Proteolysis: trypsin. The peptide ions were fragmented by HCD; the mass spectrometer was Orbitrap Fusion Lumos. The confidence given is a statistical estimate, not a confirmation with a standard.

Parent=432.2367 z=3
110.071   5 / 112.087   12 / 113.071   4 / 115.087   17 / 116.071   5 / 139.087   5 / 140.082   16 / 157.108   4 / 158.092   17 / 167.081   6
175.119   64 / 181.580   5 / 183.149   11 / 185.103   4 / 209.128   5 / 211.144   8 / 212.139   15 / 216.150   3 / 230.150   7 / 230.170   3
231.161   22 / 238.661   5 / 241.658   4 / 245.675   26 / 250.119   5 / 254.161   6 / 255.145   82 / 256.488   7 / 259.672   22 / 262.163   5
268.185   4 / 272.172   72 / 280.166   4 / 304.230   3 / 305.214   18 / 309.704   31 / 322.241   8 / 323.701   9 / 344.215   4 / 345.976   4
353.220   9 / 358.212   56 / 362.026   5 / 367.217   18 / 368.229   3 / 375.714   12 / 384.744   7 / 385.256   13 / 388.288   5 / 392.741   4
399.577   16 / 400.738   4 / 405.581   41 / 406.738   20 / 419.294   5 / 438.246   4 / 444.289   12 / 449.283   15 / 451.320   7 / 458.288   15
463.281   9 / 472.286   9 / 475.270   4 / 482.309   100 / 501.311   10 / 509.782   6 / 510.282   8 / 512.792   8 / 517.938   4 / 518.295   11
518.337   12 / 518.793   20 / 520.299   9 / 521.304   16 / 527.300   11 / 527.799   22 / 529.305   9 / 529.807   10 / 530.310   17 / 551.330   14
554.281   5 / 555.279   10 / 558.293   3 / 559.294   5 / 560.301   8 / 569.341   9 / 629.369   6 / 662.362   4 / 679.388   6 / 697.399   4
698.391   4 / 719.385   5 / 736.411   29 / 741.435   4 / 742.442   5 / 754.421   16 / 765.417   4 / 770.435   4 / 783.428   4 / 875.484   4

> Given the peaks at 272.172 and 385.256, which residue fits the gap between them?
Gap of 113.084 observed, consistent with residue mass 113.084 for leucine or isoleucine (L/I).

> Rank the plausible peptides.
#1 [+304.2071]-RGQS[+79.9663]PLPR - 95%

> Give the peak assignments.
immonium R-NH3 = 112.09, y1-H2O = 157.11, y1-NH3 = 158.09, y1 = 175.12, int. PL-CO = 183.15, int. PL = 211.14, b1²⁺ = 231.16, y4²⁺ = 241.66, y2-H2O = 254.16, y2-NH3 = 255.15, b2²⁺ = 259.67, y2 = 272.17, intact tag = 305.21, b3²⁺ = 323.70, b4-H3PO4²⁺ = 358.21, y3-NH3 = 368.23, y3 = 385.26, p-H3PO4³⁺ = 399.58, b5-H3PO4²⁺ = 406.74, b6-H3PO4²⁺ = 463.28, y4 = 482.31, b2-NH3 = 501.31, b2 = 518.34, y5-H3PO4 = 551.33, b3-NH3 = 629.37, y6-H3PO4 = 679.39, y7-H3PO4 = 736.41

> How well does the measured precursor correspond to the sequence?
+0.3 ppm, based on a calculated m/z of 432.2366.